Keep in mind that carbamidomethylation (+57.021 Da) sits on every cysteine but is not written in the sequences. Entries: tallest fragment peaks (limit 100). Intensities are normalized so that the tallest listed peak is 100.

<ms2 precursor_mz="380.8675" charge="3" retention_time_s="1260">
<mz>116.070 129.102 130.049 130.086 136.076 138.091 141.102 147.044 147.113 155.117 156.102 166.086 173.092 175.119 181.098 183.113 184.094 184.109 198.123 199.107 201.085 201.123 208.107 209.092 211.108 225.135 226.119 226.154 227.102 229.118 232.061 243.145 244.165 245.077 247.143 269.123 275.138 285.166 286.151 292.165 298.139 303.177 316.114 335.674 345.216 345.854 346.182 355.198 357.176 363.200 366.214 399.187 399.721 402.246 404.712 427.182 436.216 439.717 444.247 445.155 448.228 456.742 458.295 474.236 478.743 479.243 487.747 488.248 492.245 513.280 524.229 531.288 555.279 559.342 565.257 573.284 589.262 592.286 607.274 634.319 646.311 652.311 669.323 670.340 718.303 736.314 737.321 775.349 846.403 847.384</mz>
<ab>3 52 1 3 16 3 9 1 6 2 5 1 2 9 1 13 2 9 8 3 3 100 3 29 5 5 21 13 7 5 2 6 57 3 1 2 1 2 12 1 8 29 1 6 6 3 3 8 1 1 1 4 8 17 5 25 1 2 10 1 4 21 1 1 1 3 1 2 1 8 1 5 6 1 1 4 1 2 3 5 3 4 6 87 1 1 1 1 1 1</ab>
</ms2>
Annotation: a2 201.123; y6 670.340; y2 244.165; y1-H2O 129.102; internal PE-H2O 209.092; internal PEAE 427.182; y8++ 456.742; y2-H2O 226.154; y4 444.247; y3-H2O 355.198; internal PEA 298.139; y9++ 513.280; y7++ 399.721; internal PE 227.102; y6++ 335.674; y1 147.113; y5-H2O 555.279; internal NK 243.145; b2-H2O 211.108; b2 229.118; y8-NH3++ 448.228; y5 573.284; internal EA 201.085; internal PE-CO 199.107; y1-NH3 130.086; internal EA-CO 173.092
Candidates:
  DLNKPEAEPK, probability 0.99
Formula: C49H81N13O18
Theoretical neutral mass: 1139.5823 Da
Error: -1.4 ppm
Intensity explained: 65%
Organism: Homo sapiens
Neutral mass: 1139.581 Da
Residues whose order the peaks leave open: A7-E8

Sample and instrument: Organism(s): Homo sapiens. These are HCD spectra.